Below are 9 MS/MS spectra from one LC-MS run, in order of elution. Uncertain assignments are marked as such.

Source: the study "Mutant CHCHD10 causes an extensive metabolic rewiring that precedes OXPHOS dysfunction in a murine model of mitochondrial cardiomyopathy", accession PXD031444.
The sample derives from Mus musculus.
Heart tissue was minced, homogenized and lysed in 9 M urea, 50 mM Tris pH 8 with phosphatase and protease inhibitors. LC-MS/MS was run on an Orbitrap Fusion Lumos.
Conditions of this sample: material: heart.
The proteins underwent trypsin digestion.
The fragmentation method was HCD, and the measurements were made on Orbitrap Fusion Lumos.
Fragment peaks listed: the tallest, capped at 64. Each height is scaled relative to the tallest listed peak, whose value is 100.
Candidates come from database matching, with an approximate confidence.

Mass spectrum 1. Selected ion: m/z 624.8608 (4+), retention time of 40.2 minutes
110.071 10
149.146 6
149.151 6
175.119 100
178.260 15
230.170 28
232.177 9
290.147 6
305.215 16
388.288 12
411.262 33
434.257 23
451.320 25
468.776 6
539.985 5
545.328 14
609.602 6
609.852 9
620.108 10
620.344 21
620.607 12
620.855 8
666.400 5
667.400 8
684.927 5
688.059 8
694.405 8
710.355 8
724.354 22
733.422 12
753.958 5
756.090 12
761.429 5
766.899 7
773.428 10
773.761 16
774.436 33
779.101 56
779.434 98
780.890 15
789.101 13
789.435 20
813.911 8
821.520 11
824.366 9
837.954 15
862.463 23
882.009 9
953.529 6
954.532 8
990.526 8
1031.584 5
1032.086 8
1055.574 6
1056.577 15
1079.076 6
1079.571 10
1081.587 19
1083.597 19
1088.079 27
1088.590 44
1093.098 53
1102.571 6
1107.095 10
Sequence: (tmtpro)-EWLEQHK(tmtpro)DK(tmtpro)VDR picked at isotope +1
Confidence: very strong, 99%
Ions assigned: 110.071 Imm-H; 175.119 y1; 290.147 y2; 305.215 intact tag; 411.262 y4^2+; 434.257 b1; 468.776 y5^2+; 545.328 y8^3+; 620.108 prec-18^4+; 620.344 b2; 684.927 y6^2+; 688.059 y11^3+; 733.422 b3; 774.436 b11^3+; 821.520 y4; 837.954 b8^2+; 862.463 b4; 882.009 y9^2+; 990.526 b5; 1031.584 y11^2+; 1032.086 y11^2+ M+1

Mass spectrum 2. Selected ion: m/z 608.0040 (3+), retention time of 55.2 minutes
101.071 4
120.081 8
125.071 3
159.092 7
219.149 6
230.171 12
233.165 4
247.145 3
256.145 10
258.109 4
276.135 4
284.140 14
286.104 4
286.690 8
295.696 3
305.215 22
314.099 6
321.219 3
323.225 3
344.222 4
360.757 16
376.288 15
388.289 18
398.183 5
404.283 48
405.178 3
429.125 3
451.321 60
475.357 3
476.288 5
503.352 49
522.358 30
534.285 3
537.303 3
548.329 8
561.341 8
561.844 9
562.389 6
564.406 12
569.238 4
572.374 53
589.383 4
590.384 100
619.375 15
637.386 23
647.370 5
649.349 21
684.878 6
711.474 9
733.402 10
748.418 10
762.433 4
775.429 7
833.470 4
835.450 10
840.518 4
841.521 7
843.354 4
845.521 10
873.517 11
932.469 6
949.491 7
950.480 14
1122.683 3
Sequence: (tmtpro)-VVSPWNSE(-h2o)DAK(tmtpro)
Confidence: weak, 45%
Not ruled out: (tmtpro)-VVSPWNSED(-h2o)AK(tmtpro) [very weak, 25%]; (tmtpro)-VVSPWNS(-h2o)EDAK(tmtpro) [very weak, 20%]
Too few site-determining ions to place the modification firmly.
Ions assigned, taking the likeliest candidate: 159.092 Imm-W; 256.145 PW-28 internal; 284.140 PW internal; 305.215 intact tag; 314.099 SE(-h2o)D internal; 376.288 a1; 398.183 PWN internal; 404.283 b1; 451.321 y1; 475.357 a2; 503.352 b2; 522.358 y2; 562.389 a3; 572.374 b3-18; 590.384 b3; 619.375 y3-18; 637.386 y3; 748.418 y4; 835.450 y5; 845.521 a5; 873.517 b5; 932.469 y6-17; 949.491 y6

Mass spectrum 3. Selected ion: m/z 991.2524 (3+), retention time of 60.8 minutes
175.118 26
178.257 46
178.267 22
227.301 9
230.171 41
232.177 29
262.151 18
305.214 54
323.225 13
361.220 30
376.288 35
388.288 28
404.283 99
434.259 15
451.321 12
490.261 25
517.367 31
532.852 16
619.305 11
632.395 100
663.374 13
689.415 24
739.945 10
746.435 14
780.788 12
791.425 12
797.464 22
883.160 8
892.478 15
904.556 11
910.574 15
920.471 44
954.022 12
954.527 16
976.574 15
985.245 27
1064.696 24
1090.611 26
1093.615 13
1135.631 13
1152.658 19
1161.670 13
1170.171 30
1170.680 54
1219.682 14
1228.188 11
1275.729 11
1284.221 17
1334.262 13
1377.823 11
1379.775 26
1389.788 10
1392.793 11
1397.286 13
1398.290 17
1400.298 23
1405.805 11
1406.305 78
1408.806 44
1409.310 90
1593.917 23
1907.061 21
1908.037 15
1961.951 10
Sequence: (tmtpro)-VIDK(tmtpro)PTDTLNITK(tmtpro)EEVSR picked at isotope +1
Confidence: very strong, 99%
Ions assigned: 175.118 y1; 262.151 y2; 305.214 intact tag; 361.220 y3; 376.288 a1; 404.283 b1; 490.261 y4; 517.367 b2; 532.852 b4^2+; 619.305 y5; 632.395 b3; 689.415 b7^2+; 739.945 b8^2+; 746.435 DK(tmtpro)PT internal; 797.464 y11^2+; 954.022 y14^2+; 954.527 y14^2+ M+1; 985.245 prec-17^3+; 1064.696 b4; 1135.631 y7-17; 1152.658 y7; 1161.670 y15-17^2+; 1170.171 y15^2+; 1170.680 y15^2+ M+1; 1275.729 y17-17^2+; 1284.221 y17^2+; 1377.823 b7; 1379.775 y9; 1593.917 y11; 1907.061 y14

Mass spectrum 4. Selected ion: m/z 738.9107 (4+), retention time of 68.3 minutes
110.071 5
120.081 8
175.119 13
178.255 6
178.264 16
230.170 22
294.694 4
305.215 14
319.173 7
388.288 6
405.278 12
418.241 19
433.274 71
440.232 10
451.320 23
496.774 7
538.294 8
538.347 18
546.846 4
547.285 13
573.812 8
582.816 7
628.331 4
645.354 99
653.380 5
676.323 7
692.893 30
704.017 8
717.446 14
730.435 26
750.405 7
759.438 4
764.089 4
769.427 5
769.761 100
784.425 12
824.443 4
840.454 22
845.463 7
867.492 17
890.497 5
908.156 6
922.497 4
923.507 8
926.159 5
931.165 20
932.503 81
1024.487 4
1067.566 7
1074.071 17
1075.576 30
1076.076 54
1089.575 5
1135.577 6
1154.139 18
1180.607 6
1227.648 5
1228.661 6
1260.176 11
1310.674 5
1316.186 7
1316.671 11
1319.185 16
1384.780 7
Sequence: (tmtpro)-QPDPMK(tmtpro)FDYLK(tmtpro)EEVGSR picked at isotope +1
Confidence: very strong, 99%
Ions assigned: 120.081 Imm-F; 175.119 y1; 305.215 intact tag; 319.173 y3; 405.278 a1; 418.241 y4; 433.274 b1; 547.285 y5; 628.331 b3-17; 645.354 b3; 653.380 b6^2+; 676.323 y6; 692.893 y9^2+; 750.405 y10^2+; 759.438 b11^3+; 769.761 y14^3+; 784.425 b8^2+; 840.454 y16^3+; 845.463 b13^3+; 922.497 b10^2+; 1154.139 y14^2+; 1260.176 y16^2+; 1384.780 y9

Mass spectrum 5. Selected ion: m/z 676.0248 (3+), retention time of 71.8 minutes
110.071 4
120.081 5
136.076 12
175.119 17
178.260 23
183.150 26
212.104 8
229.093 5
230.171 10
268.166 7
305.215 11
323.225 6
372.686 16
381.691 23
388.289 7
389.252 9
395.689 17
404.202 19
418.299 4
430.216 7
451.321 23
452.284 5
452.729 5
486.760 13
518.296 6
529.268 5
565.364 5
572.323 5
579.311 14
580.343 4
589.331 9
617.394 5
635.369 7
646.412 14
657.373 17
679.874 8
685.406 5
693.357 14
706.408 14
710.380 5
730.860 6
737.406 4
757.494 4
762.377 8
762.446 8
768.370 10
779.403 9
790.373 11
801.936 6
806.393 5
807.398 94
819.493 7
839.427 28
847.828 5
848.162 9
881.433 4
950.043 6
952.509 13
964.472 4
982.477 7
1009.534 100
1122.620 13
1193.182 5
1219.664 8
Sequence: (tmtpro)-Q(-nh3)YNNPIGLYSAETLR
Confidence: weak, 60%
Not ruled out: (tmtpro)-QYNN(-nh3)PIGLYSAETLR [very weak, 10%]; (tmtpro)-QYN(-nh3)NPIGLYSAETLR [very weak, 5%]
Too few site-determining ions to place the modification firmly.
Ions assigned, taking the likeliest candidate: 136.076 Imm-Y; 175.119 y1; 212.104 NP internal; 229.093 NN internal; 268.166 PIG internal; 305.215 intact tag; 389.252 y3; 518.296 y4; 579.311 b2; 589.331 y5; 693.357 b3; 779.403 a4; 790.373 b4-17; 807.398 b4; 839.427 y7; 952.509 y8; 1009.534 y9; 1122.620 y10; 1219.664 y11

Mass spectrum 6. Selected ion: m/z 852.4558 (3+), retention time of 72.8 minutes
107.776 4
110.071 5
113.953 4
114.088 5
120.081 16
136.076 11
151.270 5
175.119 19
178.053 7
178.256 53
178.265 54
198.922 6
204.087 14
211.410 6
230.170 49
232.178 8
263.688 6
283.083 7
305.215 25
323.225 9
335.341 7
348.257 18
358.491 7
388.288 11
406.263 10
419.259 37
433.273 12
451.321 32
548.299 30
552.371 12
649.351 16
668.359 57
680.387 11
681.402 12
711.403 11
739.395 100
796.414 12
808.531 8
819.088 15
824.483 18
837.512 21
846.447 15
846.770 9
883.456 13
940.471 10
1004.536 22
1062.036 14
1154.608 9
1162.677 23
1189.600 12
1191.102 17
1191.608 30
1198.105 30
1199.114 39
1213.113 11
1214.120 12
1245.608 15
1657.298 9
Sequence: (tmtpro)-QDTFSGTGFFPLDRETK(tmtpro) picked at isotope +1
Confidence: very strong, 99%
Ions assigned: 120.081 Imm-F; 305.215 intact tag; 419.259 y4^2+; 433.273 b1; 451.321 y1; 548.299 b2; 552.371 y2; 649.351 b3; 796.414 b4; 837.512 y4; 846.447 prec-17^3+; 883.456 b5; 940.471 b6; 1162.677 y7; 1245.608 b9

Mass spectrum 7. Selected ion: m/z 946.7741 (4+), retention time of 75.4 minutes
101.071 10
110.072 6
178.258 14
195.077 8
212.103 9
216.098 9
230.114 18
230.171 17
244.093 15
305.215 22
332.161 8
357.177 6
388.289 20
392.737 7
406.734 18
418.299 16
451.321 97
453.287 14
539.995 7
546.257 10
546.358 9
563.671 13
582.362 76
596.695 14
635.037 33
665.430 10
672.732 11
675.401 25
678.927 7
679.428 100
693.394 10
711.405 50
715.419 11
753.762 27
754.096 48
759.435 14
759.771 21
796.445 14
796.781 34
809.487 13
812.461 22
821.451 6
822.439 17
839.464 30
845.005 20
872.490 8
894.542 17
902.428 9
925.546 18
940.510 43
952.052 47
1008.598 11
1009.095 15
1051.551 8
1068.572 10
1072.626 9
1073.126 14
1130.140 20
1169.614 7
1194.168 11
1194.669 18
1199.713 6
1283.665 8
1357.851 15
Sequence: (tmtpro)-LQEHLK(tmtpro)PYAVDLQDQINTQTQEMK(tmtpro) picked at isotope +1
Confidence: very strong, 99%
Ions assigned: 101.071 Imm-Q; 110.072 Imm-H; 212.103 TQ-18 internal; 216.098 NT internal; 230.114 TQ internal; 244.093 QD internal; 305.215 intact tag; 332.161 PYA internal; 357.177 DLQ internal; 406.734 b4^2+; 418.299 b1; 451.321 y1; 453.287 b6^3+; 539.995 b8^3+; 546.257 PYAVD internal; 546.358 b2; 563.671 b9^3+; 582.362 y2; 596.695 b10^3+; 635.037 b11^3+; 672.732 b12^3+; 675.401 b3; 679.428 b6^2+; 693.394 y3-18; 711.405 y3; 715.419 b13^3+; 753.762 b14^3+; 754.096 b14^3+ M+1; 796.445 b15^3+; 796.781 b15^3+ M+1; 809.487 b8^2+; 812.461 b4; 821.451 y4-18; 822.439 y4-17; 839.464 y4; 845.005 b9^2+; 894.542 b10^2+; 925.546 b5; 940.510 y5; 952.052 b11^2+; 1008.598 b12^2+; 1009.095 b12^2+ M+1; 1051.551 y6-17; 1068.572 y6; 1072.626 b13^2+; 1073.126 b13^2+ M+1; 1130.140 b14^2+; 1169.614 y7; 1194.168 b15^2+; 1194.669 b15^2+ M+1; 1283.665 y8; 1357.851 b6

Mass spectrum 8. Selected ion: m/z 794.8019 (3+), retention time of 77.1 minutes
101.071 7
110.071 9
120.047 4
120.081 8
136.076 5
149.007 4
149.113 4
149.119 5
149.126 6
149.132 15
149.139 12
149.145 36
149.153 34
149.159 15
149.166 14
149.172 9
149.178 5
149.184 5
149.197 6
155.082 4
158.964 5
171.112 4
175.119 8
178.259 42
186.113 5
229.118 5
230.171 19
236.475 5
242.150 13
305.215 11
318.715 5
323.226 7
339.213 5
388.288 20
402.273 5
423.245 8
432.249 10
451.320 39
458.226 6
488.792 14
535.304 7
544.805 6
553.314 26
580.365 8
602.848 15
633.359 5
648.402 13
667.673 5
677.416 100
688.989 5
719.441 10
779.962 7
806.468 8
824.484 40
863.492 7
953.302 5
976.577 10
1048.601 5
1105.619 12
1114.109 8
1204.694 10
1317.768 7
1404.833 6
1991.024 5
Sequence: K(tmtpro)SQASGIEVIQLFPEK(tmtpro)
Confidence: strong, 90%
Not ruled out: (tmtpro)-KSQASGIEVIQLFPEK(tmtpro) [very weak, 10%]
Too few site-determining ions to place the modification firmly.
Ions assigned, taking the likeliest candidate: 101.071 Imm-Q; 120.081 Imm-F; 171.112 GI internal; 229.118 EV internal; 242.150 IQ internal; 305.215 intact tag; 339.213 y3^2+; 423.245 b6-18^2+; 432.249 b6^2+; 451.320 y1; 488.792 b7^2+; 544.805 b8-17^2+; 553.314 b8^2+; 580.365 y2; 602.848 b9^2+; 648.402 b3; 677.416 y3; 719.441 b4; 779.962 b12^2+; 806.468 b5; 824.484 y4; 863.492 b6; 976.577 b7; 1048.601 y6-17; 1105.619 b8; 1204.694 b9; 1317.768 b10

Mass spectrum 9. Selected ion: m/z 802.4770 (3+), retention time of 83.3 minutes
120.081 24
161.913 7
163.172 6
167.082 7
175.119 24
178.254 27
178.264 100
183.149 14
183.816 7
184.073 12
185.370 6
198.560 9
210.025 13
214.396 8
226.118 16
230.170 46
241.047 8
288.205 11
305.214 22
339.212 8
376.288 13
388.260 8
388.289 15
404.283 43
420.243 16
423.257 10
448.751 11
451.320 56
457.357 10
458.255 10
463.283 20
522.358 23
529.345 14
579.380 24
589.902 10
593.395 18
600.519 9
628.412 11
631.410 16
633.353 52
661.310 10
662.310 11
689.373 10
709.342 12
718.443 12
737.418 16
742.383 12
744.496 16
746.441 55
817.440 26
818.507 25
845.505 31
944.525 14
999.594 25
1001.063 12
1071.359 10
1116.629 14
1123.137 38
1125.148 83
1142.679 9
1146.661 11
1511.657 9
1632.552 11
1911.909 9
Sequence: (tmtpro)-VLNLSEELRDIPQAAK(tmtpro) picked at isotope +1
Confidence: very strong, 99%
Ions assigned: 305.214 intact tag; 376.288 a1; 404.283 b1; 451.320 y1; 522.358 y2; 593.395 y3; 631.410 b3; 737.418 b10^2+; 744.496 b4; 818.507 y5; 944.525 y14^2+; 1001.063 y15^2+